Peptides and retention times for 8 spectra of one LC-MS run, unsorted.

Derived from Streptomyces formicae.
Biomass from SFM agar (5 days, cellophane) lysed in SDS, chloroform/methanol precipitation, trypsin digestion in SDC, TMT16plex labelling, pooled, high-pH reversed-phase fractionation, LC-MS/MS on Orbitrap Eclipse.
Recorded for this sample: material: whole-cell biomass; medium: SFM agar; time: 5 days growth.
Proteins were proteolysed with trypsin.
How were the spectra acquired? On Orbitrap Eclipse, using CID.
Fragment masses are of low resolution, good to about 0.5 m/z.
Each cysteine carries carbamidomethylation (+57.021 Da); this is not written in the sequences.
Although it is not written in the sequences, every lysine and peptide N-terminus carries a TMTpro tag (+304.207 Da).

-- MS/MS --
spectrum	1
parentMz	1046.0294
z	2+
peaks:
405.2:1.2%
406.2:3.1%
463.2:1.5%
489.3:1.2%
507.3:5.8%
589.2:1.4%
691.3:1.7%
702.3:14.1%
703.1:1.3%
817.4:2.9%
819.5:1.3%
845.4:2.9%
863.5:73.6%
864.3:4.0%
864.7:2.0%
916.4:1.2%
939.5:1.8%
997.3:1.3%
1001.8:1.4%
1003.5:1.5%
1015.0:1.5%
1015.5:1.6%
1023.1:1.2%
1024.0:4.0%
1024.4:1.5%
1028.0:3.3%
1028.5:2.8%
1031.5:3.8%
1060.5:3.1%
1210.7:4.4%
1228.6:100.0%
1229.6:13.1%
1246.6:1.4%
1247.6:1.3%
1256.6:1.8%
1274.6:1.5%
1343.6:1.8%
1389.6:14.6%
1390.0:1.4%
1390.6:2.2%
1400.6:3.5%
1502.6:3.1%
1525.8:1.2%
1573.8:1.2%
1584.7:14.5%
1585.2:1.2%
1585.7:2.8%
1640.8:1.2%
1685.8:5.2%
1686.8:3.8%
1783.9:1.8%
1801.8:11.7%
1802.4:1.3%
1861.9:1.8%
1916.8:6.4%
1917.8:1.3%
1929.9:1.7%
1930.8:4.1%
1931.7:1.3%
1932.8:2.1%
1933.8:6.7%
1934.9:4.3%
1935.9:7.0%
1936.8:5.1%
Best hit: TTPSGDPAGSVDLALDDR, 99%
Fragment matches:
mz,ion
702.3,y6
817.4,y7
916.4,y8
1228.6,y12
1400.6,y14
1584.7,y16
1685.8,y17
406.2,b1
507.3,b2
863.5,b6
1031.5,b8
1274.6,b11
1389.6,b12
1502.6,b13
1573.8,b14
1686.8,b15
1801.8,b16
1916.8,b17
1210.7,y12-H2O
489.3,b2-H2O
845.4,b6-H2O
1256.6,b11-H2O
1783.9,b16-H2O
864.3,b6 isotope
1229.6,y12 isotope
1917.8,b17 isotope
Recorded at 64.9 min

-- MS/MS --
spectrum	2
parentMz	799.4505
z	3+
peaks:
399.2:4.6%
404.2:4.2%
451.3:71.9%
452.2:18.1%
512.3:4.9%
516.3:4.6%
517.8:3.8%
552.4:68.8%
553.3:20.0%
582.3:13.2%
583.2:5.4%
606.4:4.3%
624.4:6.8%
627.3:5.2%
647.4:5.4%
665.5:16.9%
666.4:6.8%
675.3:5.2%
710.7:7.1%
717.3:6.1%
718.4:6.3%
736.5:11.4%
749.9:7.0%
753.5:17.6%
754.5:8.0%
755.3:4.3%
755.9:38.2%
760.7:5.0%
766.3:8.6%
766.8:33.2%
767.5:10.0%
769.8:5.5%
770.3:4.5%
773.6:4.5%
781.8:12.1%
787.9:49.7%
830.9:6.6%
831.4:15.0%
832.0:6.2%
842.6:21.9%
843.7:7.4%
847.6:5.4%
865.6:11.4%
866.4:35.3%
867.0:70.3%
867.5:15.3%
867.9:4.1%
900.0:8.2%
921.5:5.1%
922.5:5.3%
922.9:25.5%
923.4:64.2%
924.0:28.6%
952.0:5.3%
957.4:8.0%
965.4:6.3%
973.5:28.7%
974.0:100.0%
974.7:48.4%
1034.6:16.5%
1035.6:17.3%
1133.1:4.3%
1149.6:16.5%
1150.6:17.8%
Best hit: VAMFPAIDPADVEALTK, 99%
Fragment matches:
mz,ion
451.3,y1
552.4,y2
665.5,y3
736.5,y4
865.6,y5
1150.6,y8
404.2,b1
606.4,b3
753.5,b4
921.5,b6
1034.6,b7
1149.6,b8
766.8,b12^2+
831.4,b13^2+
866.4,b14^2+
923.4,b15^2+
973.5,b16^2+
647.4,y3-H2O
847.6,y5-H2O
452.2,y1 isotope
553.3,y2 isotope
666.4,y3 isotope
754.5,b4 isotope
Recorded at 101.7 min

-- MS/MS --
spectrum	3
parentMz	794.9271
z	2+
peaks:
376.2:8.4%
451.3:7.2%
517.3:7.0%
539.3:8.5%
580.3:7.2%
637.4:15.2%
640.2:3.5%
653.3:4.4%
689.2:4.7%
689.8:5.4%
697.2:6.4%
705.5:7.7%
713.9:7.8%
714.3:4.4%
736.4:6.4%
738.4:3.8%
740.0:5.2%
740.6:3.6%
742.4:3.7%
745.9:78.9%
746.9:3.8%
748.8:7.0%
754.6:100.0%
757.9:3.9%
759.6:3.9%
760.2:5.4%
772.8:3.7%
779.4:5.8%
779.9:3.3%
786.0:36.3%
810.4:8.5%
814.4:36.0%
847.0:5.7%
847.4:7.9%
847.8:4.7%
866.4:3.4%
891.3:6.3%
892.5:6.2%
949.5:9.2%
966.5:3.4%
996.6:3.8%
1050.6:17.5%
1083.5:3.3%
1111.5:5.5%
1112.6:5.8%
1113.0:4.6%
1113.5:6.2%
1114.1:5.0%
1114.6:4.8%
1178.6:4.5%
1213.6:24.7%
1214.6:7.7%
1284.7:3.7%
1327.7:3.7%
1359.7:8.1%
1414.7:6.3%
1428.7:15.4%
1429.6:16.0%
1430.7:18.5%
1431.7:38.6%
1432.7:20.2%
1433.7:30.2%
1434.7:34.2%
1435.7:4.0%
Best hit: AYTGIWSMLSR, 99%
Fragment matches:
mz,ion
779.4,y6
949.5,y8
1050.6,y9
1213.6,y10
376.2,b1
539.3,b2
640.2,b3
697.2,b4
810.4,b5
996.6,b6
1083.5,b7
1214.6,b8
1327.7,b9
1414.7,b10
786.0,prec-H2O^2+
Recorded at 94.1 min

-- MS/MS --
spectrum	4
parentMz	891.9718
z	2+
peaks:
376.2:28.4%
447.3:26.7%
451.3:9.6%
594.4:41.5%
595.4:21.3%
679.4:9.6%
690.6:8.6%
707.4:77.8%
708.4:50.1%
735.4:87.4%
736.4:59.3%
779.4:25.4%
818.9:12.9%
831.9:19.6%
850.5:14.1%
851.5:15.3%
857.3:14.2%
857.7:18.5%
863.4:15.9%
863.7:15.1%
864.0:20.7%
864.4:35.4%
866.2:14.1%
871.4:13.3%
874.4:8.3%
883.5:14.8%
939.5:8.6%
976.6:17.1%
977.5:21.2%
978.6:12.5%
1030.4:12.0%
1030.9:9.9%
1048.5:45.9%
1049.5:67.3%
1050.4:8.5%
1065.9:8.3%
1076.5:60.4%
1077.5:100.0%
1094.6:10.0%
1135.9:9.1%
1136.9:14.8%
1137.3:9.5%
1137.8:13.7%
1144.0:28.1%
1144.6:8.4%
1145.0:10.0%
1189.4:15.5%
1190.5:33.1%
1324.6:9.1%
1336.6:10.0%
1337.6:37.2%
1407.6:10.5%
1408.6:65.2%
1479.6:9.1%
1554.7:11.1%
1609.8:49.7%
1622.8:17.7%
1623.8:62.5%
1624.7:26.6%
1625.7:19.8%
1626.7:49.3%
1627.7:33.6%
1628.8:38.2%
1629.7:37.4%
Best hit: AAFLPEDFQLGDR, 99%
Fragment matches:
mz,ion
735.4,y6
850.5,y7
1076.5,y9
1189.4,y10
1336.6,y11
1407.6,y12
376.2,b1
447.3,b2
594.4,b3
707.4,b4
1048.5,b7
679.4,a4
595.4,b3 isotope
Recorded at 86.4 min

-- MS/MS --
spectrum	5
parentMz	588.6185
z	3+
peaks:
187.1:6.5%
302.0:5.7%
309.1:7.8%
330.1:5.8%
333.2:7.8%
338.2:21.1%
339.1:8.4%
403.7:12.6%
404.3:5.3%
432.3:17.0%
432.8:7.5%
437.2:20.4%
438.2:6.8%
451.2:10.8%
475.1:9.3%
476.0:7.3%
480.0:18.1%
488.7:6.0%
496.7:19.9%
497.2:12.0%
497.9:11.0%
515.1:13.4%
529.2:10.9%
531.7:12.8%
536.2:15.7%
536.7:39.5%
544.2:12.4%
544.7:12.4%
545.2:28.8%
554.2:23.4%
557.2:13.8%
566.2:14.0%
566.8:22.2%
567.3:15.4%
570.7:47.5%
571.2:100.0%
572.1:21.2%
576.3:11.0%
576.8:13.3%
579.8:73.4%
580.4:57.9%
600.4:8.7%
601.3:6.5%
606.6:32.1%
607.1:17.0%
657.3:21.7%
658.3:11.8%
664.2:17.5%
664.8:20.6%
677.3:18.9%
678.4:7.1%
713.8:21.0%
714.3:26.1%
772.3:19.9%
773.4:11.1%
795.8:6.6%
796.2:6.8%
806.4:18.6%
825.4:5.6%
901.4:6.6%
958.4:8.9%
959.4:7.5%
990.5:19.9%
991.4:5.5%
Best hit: DVSAEGEDGYVYR, 99%
Fragment matches:
mz,ion
338.2,y2
437.2,y3
600.4,y4
657.3,y5
772.3,y6
901.4,y7
451.2,y7^2+
958.4,y8
480.0,y8^2+
544.7,y9^2+
579.8,y10^2+
677.3,b4
806.4,b5
432.3,b6^2+
496.7,b7^2+
554.2,b8^2+
714.3,b11^2+
570.7,y10-H2O^2+
545.2,b8-H2O^2+
438.2,y3 isotope
658.3,y5 isotope
678.4,b4 isotope
773.4,y6 isotope
Recorded at 53.8 min

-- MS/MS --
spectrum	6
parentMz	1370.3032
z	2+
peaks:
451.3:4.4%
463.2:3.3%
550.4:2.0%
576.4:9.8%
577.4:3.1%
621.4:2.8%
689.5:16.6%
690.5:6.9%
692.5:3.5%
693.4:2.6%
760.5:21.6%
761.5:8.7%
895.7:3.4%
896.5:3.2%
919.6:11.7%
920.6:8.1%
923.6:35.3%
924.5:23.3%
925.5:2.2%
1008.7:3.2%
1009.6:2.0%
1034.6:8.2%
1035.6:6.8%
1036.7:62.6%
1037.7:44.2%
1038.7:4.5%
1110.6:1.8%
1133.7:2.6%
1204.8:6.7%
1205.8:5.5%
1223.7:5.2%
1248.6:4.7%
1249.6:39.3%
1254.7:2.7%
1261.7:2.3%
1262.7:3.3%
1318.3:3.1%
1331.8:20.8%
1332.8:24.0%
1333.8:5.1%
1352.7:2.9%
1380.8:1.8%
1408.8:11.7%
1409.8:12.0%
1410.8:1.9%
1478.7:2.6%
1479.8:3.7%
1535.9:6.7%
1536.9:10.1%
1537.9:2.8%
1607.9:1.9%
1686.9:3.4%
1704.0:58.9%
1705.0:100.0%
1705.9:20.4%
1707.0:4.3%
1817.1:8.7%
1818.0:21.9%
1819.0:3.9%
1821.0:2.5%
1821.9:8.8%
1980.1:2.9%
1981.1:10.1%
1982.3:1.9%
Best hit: SALIAYLPAGFPTVDGGIAAVK, 99%
Fragment matches:
mz,ion
451.3,y1
550.4,y2
621.4,y3
692.5,y4
919.6,y7
1034.6,y8
1331.8,y11
1478.7,y12
1535.9,y13
1704.0,y15
1817.1,y16
1980.1,y17
463.2,b2
576.4,b3
689.5,b4
760.5,b5
923.6,b6
1036.7,b7
1204.8,b9
1261.7,b10
1408.8,b11
1821.0,b15
1686.9,y15-NH3
895.7,a6
1008.7,a7
1380.8,a11
577.4,b3 isotope
690.5,b4 isotope
761.5,b5 isotope
920.6,y7 isotope
924.5,b6 isotope
1035.6,y8 isotope
1037.7,b7 isotope
1205.8,b9 isotope
1409.8,b11 isotope
Recorded at 101.9 min

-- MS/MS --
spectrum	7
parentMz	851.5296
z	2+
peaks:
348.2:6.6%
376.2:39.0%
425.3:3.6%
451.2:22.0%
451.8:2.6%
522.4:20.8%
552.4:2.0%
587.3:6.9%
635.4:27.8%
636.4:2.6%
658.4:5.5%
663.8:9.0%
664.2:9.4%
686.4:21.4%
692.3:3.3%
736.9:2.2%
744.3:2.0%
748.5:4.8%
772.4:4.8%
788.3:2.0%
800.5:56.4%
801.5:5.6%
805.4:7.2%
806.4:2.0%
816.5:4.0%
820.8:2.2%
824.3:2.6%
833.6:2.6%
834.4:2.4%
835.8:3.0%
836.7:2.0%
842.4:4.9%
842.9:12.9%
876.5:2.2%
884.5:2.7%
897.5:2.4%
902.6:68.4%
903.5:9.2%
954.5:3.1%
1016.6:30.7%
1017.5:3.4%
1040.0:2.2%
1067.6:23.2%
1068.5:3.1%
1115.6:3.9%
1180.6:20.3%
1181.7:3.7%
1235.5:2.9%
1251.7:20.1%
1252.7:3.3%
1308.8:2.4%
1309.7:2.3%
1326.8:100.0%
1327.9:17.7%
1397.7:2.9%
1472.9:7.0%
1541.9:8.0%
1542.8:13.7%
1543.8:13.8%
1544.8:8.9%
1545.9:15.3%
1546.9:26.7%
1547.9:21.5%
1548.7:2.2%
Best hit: APNVNPGILAK, 99%
Fragment matches:
mz,ion
451.2,y1
522.4,y2
635.4,y3
748.5,y4
805.4,y5
902.6,y6
451.8,y6^2+
1016.6,y7
1115.6,y8
1326.8,y10
664.2,y10^2+
376.2,b1
587.3,b3
686.4,b4
800.5,b5
897.5,b6
954.5,b7
1067.6,b8
1180.6,b9
1251.7,b10
1308.8,y10-H2O
348.2,a1
658.4,a4
772.4,a5
636.4,y3 isotope
801.5,b5 isotope
806.4,y5 isotope
903.5,y6 isotope
1017.5,y7 isotope
1068.5,b8 isotope
1181.7,b9 isotope
1252.7,b10 isotope
1327.9,y10 isotope
Recorded at 70.4 min

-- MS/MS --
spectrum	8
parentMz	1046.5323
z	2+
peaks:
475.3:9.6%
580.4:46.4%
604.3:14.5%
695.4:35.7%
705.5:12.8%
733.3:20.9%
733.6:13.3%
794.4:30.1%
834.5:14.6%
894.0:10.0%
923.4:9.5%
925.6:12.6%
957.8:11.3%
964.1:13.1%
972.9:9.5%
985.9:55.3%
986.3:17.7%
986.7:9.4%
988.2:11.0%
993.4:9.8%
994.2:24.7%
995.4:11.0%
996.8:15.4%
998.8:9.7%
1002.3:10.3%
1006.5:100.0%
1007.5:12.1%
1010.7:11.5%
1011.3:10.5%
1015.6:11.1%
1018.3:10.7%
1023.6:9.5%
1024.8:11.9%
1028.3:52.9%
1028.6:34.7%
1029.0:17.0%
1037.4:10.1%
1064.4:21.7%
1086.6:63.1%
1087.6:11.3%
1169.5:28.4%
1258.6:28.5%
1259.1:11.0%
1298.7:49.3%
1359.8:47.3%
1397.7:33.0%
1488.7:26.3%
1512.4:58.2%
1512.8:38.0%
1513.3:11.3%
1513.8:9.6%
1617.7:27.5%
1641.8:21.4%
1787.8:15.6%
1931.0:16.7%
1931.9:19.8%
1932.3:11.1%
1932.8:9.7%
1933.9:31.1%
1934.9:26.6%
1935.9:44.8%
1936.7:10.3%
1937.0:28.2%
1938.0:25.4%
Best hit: GIEETGDYEVDEK, 99%
Fragment matches:
mz,ion
580.4,y2
695.4,y3
794.4,y4
923.4,y5
1086.6,y6
1258.6,y8
1359.8,y9
1488.7,y10
1617.7,y11
475.3,b2
604.3,b3
834.5,b5
1006.5,b7
1169.5,b8
1298.7,b9
1397.7,b10
1512.8,b11
1641.8,b12
705.5,a4
1037.4,prec-H2O^2+
1007.5,b7 isotope
1087.6,y6 isotope
Recorded at 61.4 min